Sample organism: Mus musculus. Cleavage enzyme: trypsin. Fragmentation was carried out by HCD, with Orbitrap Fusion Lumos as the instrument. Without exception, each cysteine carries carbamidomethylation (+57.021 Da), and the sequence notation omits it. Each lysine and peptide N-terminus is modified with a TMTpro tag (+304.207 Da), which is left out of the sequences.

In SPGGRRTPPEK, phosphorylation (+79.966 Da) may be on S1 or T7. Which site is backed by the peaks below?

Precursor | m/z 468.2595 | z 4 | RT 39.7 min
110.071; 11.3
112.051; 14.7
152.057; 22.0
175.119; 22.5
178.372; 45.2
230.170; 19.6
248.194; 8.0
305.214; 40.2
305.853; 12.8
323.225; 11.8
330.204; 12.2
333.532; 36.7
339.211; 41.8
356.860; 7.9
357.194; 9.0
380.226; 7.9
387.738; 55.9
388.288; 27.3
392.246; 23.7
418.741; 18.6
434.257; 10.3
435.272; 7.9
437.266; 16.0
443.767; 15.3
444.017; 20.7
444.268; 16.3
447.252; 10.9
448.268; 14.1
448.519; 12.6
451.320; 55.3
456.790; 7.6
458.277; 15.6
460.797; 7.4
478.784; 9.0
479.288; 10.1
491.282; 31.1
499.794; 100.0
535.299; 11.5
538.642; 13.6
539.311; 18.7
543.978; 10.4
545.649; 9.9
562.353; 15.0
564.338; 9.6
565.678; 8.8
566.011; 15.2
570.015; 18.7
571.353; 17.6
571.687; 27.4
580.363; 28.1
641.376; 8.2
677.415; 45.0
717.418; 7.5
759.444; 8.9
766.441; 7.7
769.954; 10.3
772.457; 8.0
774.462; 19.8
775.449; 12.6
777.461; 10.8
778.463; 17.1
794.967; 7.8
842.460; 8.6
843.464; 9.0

The modification is on T7: SPGGRRT[Phospho]PPEK. The observation of b(6)^3 at 305.853, b(1) at 392.246 and b(6)^2 at 458.277 is consistent with T7 and inconsistent with S1.

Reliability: very strong
What each peak is: 305.214 is cleaved tag; 305.853 is b(6)^3; 330.204 is y(3)-H2O^2; 339.211 is y(3)^2; 380.226 is b(5)^2; 387.738 is y(4)^2; 392.246 is b(1); 443.767 is precursor-H3PO4^4; 444.017 is precursor-H3PO4^4 13C; 444.268 is precursor-H3PO4^4 13C2; 451.320 is y(1); 458.277 is b(6)^2; 499.794 is b(7)-H3PO4^2; 562.353 is y(2)-H2O; 580.363 is y(2); 677.415 is y(3); 759.444 is b(5); 774.462 is y(4)